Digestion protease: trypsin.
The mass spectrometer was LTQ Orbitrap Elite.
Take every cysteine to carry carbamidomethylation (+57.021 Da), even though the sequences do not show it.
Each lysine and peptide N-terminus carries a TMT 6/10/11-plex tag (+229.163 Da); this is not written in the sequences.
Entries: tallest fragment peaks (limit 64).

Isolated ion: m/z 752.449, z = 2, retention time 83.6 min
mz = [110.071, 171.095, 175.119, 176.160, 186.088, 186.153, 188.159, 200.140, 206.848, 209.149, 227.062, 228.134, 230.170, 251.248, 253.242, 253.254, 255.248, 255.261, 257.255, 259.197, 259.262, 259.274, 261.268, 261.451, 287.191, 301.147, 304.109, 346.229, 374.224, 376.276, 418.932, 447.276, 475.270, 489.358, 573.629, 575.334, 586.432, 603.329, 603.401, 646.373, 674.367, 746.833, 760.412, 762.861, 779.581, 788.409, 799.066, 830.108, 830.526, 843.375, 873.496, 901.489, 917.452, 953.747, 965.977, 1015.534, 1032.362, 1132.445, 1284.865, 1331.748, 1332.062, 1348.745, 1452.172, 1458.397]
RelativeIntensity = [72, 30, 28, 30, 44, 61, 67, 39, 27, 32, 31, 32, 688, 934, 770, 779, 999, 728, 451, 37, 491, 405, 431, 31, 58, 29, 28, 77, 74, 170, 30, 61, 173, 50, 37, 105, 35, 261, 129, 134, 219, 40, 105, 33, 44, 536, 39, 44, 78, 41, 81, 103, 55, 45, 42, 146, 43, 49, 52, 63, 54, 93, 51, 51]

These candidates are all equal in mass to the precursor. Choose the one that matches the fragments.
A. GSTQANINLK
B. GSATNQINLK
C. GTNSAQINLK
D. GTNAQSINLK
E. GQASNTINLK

A, which is GSTQANINLK.

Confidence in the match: near certain, 99%
Fragment matches:
tag ion: 230.170
a1: 259.197
b1: 287.191
TQA internal: 301.147
a2: 346.229
b2: 374.224
y1: 376.276
a3: 447.276
b3: 475.270
y2: 489.358
a4: 575.334
b4: 603.329
y3: 603.401
a5: 646.373
b5: 674.367
a6: 760.412
b6: 788.409
y5: 830.526
a7: 873.496
b7: 901.489
b8: 1015.534